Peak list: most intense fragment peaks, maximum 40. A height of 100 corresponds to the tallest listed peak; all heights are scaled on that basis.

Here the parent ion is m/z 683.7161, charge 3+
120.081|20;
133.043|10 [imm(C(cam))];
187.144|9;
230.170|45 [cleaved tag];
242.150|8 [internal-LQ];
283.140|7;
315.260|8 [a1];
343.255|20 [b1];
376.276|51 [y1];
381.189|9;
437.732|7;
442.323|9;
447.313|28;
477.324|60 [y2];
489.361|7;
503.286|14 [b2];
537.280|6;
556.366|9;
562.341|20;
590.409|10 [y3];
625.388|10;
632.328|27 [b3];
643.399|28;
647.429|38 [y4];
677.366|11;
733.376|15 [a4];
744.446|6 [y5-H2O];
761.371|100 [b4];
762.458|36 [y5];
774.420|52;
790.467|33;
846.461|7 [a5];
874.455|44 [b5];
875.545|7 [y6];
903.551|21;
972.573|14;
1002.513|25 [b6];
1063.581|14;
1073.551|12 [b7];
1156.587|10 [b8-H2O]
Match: [TMT6plex]-LC[Carbamidomethyl]EELQATLDGLTK[TMT6plex]
Confidence in the match: secure, 99%
Modified residues: a TMT 6/10/11-plex tag on the N-terminus, carbamidomethylation on C2 and a TMT 6/10/11-plex tag on K14
Elemental formula: C83[13C]8H155N19[15N]2O29S
Calculated mass: 2048.1229 Da
Explained intensity: 64%
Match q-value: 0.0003
Protein match: Cyclin-dependent kinase 2-interacting protein (CINP, Q9BW66)
Taxon: Homo sapiens
Neutral mass: 2048.126 Da
Order not shown by the fragments: none

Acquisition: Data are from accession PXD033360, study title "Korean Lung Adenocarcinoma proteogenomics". The analysed material came from Homo sapiens. Proteogenomic study of lung adenocarcinoma in never-smokers lacking EGFR and ALK alterations, integrating genome, transcriptome and TMT-based proteome and phosphoproteome of tumors and adjacent normal tissue. Tumors were classified into proliferation, immune, angiogenesis and metabolism subgroups with distinct outcomes. Each run is one high-pH fraction of a TMT 10-plex set mixing several patients' samples. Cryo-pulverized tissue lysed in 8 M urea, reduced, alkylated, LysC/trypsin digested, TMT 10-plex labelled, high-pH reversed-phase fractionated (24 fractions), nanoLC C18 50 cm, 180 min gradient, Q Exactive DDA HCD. Digest: trypsin. Note that the data were acquired on Q Exactive with HCD fragmentation.